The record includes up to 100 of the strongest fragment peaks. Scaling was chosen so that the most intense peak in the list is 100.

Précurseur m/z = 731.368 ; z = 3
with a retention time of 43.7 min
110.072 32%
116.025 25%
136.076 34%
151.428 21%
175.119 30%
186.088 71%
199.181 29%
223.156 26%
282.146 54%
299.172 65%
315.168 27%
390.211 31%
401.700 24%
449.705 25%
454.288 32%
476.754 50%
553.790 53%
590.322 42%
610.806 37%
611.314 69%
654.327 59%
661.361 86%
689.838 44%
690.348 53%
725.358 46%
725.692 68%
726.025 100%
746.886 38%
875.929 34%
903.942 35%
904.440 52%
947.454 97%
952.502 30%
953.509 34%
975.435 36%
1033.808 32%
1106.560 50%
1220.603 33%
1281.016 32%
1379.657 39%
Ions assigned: 175.12: y1, 390.21: y3, 590.32: y5, 661.36: y6, 952.50: y9, 476.75: y9²⁺, 1106.56: y11, 553.79: y11²⁺, 1220.60: y13, 610.81: y13²⁺, 654.33: y14²⁺, 689.84: y15²⁺, 903.94: y21²⁺, 947.45: y22²⁺, 186.09: b2, 299.17: b3, 282.15: b3-NH3, 725.36: parent-H2O³⁺, 725.69: parent-NH3³⁺, 315.17: int(GLSG), 110.07: imm(H), 726.03: parent-NH3³⁺ isotope, 904.44: y21²⁺ isotope, 953.51: y9 isotope
Proposed peptides:
#1 QGLSGGGGSLASGGPGPGHASLSQR (confidence 99%)
Modified residues: none; Chemical formula: C89H146N32O33; Backbone bonds with an ion: 12 of 24; Protein match: Transient receptor potential cation channel subfamily M member 4 (TRPM4, Q8TD43); Species: Homo sapiens; Neutral mass: 2191.082 Da

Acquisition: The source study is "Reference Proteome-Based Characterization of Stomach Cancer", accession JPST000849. The specimen is from Homo sapiens. Conditions of this sample: strain: SNU-16; material: cells; health: stomach cancer; fraction: fraction 6. Digestion of the proteins employed trypsin. Spectra were recorded on Q Exactive using HCD fragmentation.